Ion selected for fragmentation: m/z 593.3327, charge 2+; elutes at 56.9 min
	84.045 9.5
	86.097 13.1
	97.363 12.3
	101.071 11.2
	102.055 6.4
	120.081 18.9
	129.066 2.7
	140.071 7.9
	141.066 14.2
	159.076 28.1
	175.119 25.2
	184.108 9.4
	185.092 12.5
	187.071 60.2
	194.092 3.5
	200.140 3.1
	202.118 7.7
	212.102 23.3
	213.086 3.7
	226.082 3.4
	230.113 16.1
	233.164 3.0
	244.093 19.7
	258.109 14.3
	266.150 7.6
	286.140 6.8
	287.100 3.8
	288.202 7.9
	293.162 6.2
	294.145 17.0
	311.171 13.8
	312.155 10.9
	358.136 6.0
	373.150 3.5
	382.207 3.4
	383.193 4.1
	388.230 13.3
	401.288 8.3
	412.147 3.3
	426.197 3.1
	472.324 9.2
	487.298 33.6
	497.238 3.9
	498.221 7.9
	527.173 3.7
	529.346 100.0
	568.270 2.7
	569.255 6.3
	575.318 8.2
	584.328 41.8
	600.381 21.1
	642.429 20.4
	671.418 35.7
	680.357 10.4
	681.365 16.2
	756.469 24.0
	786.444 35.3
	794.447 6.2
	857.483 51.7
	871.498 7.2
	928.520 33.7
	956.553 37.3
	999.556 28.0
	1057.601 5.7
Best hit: QTVADAIVAAAR [confident, 99%]
PTMs: none
Formula: C50H88N16O17
Mass error: -0.4 ppm
Matched intensity: 45%
Cleavages seen: 9 of 11
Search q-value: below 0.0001
Order not fixed by the main ion series: none
Ions assigned:
	84.045 9.5 (immonium Q-NH3)
	86.097 13.1 (immonium L/I)
	97.363 12.3 (unknown)
	101.071 11.2 (a1)
	102.055 6.4 (unknown)
	120.081 18.9 (unknown)
	129.066 2.7 (unknown)
	140.071 7.9 (unknown)
	141.066 14.2 (unknown)
	159.076 28.1 (unknown)
	175.119 25.2 (y1)
	184.108 9.4 (unknown)
	185.092 12.5 (unknown)
	187.071 60.2 (unknown)
	194.092 3.5 (unknown)
	200.140 3.1 (unknown)
	202.118 7.7 (a2)
	212.102 23.3 (b2-H2O)
	213.086 3.7 (b2-NH3)
	226.082 3.4 (unknown)
	230.113 16.1 (b2)
	233.164 3.0 (unknown)
	244.093 19.7 (unknown)
	258.109 14.3 (unknown)
	266.150 7.6 (unknown)
	286.140 6.8 (internal VAD)
	287.100 3.8 (unknown)
	288.202 7.9 (unknown)
	293.162 6.2 (unknown)
	294.145 17.0 (unknown)
	311.171 13.8 (b3-H2O)
	312.155 10.9 (b3-NH3)
	358.136 6.0 (unknown)
	373.150 3.5 (unknown)
	382.207 3.4 (b4-H2O)
	383.193 4.1 (b4-NH3)
	388.230 13.3 (y4)
	401.288 8.3 (unknown)
	412.147 3.3 (unknown)
	426.197 3.1 (unknown)
	472.324 9.2 (unknown)
	487.298 33.6 (y5)
	497.238 3.9 (b5-H2O)
	498.221 7.9 (b5-NH3)
	527.173 3.7 (unknown)
	529.346 100.0 (unknown)
	568.270 2.7 (b6-H2O)
	569.255 6.3 (b6-NH3)
	575.318 8.2 (unknown)
	584.328 41.8 (precursor-H2O²⁺)
	600.381 21.1 (y6)
	642.429 20.4 (unknown)
	671.418 35.7 (y7)
	680.357 10.4 (unknown)
	681.365 16.2 (unknown)
	756.469 24.0 (unknown)
	786.444 35.3 (y8)
	794.447 6.2 (unknown)
	857.483 51.7 (y9)
	871.498 7.2 (unknown)
	928.520 33.7 (unknown)
	956.553 37.3 (y10)
	999.556 28.0 (unknown)
	1057.601 5.7 (y11)
Likely also present: GEAGDNIGALLR, 2+, precursor 593.31. Ions: b2 187.071, b3 258.109, y2 288.202, y3 401.288, y4 472.324, y5 529.346, y6 642.429, y7 756.469, y8 871.498, y9 928.520, y10 999.556

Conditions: The sample is from Paracoccus denitrificans SD1. Experimental condition: material: cells. Proteins were subjected to digestion with trypsin. Measured on Orbitrap Exploris 480 (HCD).